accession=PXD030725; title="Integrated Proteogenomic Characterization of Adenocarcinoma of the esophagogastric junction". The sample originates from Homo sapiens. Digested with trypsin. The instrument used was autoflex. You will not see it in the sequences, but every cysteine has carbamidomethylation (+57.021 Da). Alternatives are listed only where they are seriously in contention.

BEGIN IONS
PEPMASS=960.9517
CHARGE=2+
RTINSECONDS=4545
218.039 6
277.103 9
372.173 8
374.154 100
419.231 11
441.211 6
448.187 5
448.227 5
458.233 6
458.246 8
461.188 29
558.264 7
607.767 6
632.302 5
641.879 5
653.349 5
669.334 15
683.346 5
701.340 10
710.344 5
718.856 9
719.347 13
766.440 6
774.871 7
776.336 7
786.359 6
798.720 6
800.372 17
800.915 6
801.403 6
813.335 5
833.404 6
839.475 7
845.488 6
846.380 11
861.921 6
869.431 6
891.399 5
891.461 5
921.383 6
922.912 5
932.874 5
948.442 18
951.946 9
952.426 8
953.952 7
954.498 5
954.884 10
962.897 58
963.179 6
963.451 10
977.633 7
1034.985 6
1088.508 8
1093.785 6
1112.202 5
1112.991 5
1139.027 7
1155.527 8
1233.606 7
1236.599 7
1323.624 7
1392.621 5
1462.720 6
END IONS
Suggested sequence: QMVVLEEEFQNISPEE
Confidence in the match: 75%
Alternatives: something else 25%
Observed mass: 1919.889 Da
Marked peaks:
277.103 y2
374.154 y3
441.211 b4-NH3
458.246 b4
461.188 y4
683.346 b6-NH3
951.946 prec-H2O(2+)
952.426 prec-NH3(2+)
963.451 y8
1088.508 b9-NH3
1233.606 b10